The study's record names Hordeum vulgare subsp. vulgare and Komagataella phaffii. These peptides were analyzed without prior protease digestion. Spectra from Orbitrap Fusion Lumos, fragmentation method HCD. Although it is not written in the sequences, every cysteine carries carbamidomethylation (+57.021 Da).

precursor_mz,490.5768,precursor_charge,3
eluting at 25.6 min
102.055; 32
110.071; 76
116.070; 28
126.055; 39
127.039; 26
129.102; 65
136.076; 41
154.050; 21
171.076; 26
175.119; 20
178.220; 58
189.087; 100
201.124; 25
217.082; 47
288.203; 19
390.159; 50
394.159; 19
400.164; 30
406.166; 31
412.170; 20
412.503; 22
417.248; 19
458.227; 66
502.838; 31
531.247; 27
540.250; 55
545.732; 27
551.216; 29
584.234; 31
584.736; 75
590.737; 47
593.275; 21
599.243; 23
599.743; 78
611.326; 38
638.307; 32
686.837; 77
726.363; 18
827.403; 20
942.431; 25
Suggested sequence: PPPVHDTDGHELR
How sure: 99%
Molecular formula: C63H96N20O21
Backbone bonds with an ion: 10 of 12
Protein match: Predicted protein (LOC123430560, F2E8J4)
Position in protein: 26-38
Species: Hordeum vulgare
What each peak is: immonium E at 102.055 | immonium H at 110.071 | y1 at 175.119 | y2 at 288.203 | y3 at 417.248 | y12+++ at 458.227 | y9-H2O++ at 531.247 | y9++ at 540.250 | y5 at 611.326 | y11++ at 638.307 | y12++ at 686.837 | y6 at 726.363 | y7 at 827.403 | y8 at 942.431